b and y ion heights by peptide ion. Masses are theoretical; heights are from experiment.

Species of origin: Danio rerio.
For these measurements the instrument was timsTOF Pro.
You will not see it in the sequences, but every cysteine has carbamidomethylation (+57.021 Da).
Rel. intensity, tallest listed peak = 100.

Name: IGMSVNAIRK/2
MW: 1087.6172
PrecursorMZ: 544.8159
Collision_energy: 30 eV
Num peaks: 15
302.15 22 b3
303.21 31 y2
389.19 39 b4
416.30 22 y3
487.34 72 y4
488.25 34 b5
601.38 100 y5
602.30 7 b6
673.33 43 b7
700.45 36 y6
786.42 7 b8
787.48 89 y7
918.52 36 y8
942.52 15 b9
975.54 52 y9

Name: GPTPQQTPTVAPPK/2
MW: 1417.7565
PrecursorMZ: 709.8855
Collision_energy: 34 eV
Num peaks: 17
244.17 29 y2
256.13 18 b3
341.22 63 y3
353.18 28 b4
412.26 100 y4
481.24 52 b5
609.30 59 b6
612.37 7 y6
709.42 33 y7
710.35 32 b7
807.40 30 b8
810.47 22 y8
938.53 38 y9
1007.52 20 b10
1078.55 19 b11
1163.64 41 y11
1264.69 15 y12

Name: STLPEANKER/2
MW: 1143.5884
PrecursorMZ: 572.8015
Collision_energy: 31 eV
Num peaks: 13
189.09 1 b2
302.17 5 b3
304.16 5 y2
399.22 2 b4
432.26 9 y3
528.27 4 b5
546.30 10 y4
599.30 5 b6
617.34 45 y5
713.35 5 b7
746.38 42 y6
843.43 100 y7
956.52 9 y8

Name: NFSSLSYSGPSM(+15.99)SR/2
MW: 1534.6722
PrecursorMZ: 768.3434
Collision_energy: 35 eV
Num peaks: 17
262.12 34 b2
349.15 50 b3
436.18 29 b4
549.27 26 b5
593.27 14 y5
636.30 48 b6
650.29 100 y6
737.32 66 y7
799.36 38 b7
886.39 7 b8
900.39 46 y8
943.42 58 b9
987.42 35 y9
1100.50 8 y10
1187.54 19 y11
1274.54 18 b12
1274.57 7 y12

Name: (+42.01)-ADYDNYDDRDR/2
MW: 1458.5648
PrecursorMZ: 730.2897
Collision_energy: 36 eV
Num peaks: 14
229.08 79 b2
290.15 9 y2
392.15 75 b3
446.25 96 y3
507.17 69 b4
561.27 100 y4
621.22 72 b5
676.30 31 y5
784.28 22 b6
839.36 18 y6
953.41 17 y7
1014.33 21 b8
1068.43 49 y8
1285.46 35 b10

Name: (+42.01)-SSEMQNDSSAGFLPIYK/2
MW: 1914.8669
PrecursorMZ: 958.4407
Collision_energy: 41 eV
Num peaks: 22
310.18 11 y2
346.12 13 b3
423.26 2 y3
477.16 19 b4
520.31 100 y4
605.22 7 b5
633.40 13 y5
719.27 8 b6
780.47 6 y6
834.29 11 b7
837.49 15 y7
908.52 4 y8
921.33 2 b8
995.56 10 y9
1008.36 11 b9
1079.39 2 b10
1082.59 8 y10
1136.42 4 b11
1197.61 8 y11
1283.48 7 b12
1311.66 7 y12
1439.72 4 y13

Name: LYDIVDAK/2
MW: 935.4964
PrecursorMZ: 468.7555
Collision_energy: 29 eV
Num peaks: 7
218.15 16 y2
392.18 17 b3
432.25 24 y4
545.33 69 y5
604.33 5 b5
660.36 100 y6
823.42 61 y7

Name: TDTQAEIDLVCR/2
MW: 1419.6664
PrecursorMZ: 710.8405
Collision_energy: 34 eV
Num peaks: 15
318.13 41 b3
335.15 96 y2
434.22 43 y3
446.19 34 b4
517.23 91 b5
547.30 41 y4
646.27 16 b6
662.33 52 y5
759.35 16 b7
775.41 66 y6
904.46 100 y7
975.49 50 y8
1086.53 39 b10
1103.55 100 y9
1204.60 38 y10

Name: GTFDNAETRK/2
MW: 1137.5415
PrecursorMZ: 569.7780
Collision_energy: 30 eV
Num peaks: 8
404.26 67 y3
533.30 47 y4
535.21 61 b5
604.34 28 y5
718.38 100 y6
833.41 96 y7
836.34 41 b8
980.48 11 y8

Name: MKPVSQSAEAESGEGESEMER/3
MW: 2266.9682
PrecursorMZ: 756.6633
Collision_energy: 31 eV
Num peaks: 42
260.14 19 b2
304.16 19 y2
379.70 45 b7^2+
415.22 41 b8^2+
419.17 53 y7^2+
435.20 34 y3
456.26 9 b4
479.74 17 b9^2+
512.21 20 y9^2+
515.26 61 b10^2+
543.30 28 b5
555.72 48 y10^2+
564.24 47 y4
579.78 83 b11^2+
620.24 43 y11^2+
623.29 52 b12^2+
651.28 58 y5
651.80 21 b13^2+
655.76 17 y12^2+
671.35 8 b6
716.32 35 b14^2+
720.28 47 y13^2+
744.84 18 b15^2+
758.39 39 b7
780.32 31 y6
799.32 21 y15^2+
809.36 20 b16^2+
829.42 17 b8
837.34 100 y7
852.87 22 b17^2+
906.86 42 y17^2+
958.47 37 b9
966.38 28 y8
1004.92 9 y19^2+
1023.40 53 y9
1029.50 39 b10
1047.44 26 b20^2+
1068.97 39 y20^2+
1110.44 55 y10
1158.55 10 b11
1239.48 18 y11
1245.58 40 b12

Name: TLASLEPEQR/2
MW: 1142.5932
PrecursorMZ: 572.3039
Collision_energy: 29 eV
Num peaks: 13
215.14 27 b2
286.18 39 b3
303.18 31 y2
373.21 37 b4
432.22 9 y3
486.29 27 b5
529.27 100 y4
615.33 17 b6
658.32 76 y5
771.40 34 y6
841.43 26 b8
858.43 69 y7
929.47 100 y8

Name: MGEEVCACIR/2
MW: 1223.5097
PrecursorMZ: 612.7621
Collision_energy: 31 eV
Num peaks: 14
189.07 33 b2
288.20 43 y2
318.11 96 b3
447.15 100 b4
448.23 69 y3
519.27 56 y4
546.22 23 b5
679.30 91 y5
778.37 39 y6
907.41 26 y7
937.32 17 b8
1036.46 38 y8
1050.41 8 b9
1093.48 19 y9

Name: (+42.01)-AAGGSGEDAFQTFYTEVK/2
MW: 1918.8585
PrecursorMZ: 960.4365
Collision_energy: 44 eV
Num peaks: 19
242.11 48 b3
246.18 100 y2
299.14 77 b4
375.22 23 y3
386.17 96 b5
476.27 65 y4
572.23 23 b7
639.33 88 y5
687.26 65 b8
758.30 25 b9
786.40 25 y6
887.45 79 y7
905.36 60 b10
1015.51 23 y8
1033.42 12 b11
1162.58 37 y9
1233.61 30 y10
1348.64 31 y11
1534.71 11 y13